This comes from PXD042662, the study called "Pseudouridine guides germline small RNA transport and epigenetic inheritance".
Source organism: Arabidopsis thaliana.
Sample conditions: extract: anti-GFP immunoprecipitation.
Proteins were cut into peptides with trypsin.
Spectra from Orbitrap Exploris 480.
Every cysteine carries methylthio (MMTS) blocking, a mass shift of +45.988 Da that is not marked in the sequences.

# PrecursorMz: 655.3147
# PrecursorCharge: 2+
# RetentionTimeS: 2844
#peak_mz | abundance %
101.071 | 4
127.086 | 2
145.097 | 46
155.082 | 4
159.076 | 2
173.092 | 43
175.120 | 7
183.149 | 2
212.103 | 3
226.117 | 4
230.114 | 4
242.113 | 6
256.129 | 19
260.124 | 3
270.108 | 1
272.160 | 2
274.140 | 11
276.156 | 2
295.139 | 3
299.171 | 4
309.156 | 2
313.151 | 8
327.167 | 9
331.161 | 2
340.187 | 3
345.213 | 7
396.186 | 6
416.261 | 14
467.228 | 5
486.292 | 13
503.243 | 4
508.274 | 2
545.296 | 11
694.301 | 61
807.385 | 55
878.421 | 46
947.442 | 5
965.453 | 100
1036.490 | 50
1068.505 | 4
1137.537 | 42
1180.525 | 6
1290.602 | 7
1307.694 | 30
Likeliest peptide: TATASALCEAGIR, probability 0.99
Molecular formula: C52H92N16O19S2 | Calculated mass: 1308.6166 Da | Error: -1.3 ppm | Termini: one end was not made by the enzyme | Order not fixed by the main ion series: T1-A2, C8-E9, A10-I12
Interpreted peaks: y1 175.120, y4 416.261, y6 694.301, y7 807.385, y8 878.421, y9 965.453, y10 1036.490, y11 1137.537, b2 173.092, b3 274.140, b6 503.243, y9-H2O 947.442, b2-H2O 155.082, b3-H2O 256.129, b4-H2O 327.167, a2 145.097, int AS 159.076, int ASA-H2O 212.103, int ASA 230.114, int TAS-H2O 242.113, int TAS 260.124, int SAL 272.160, int ATAS 331.161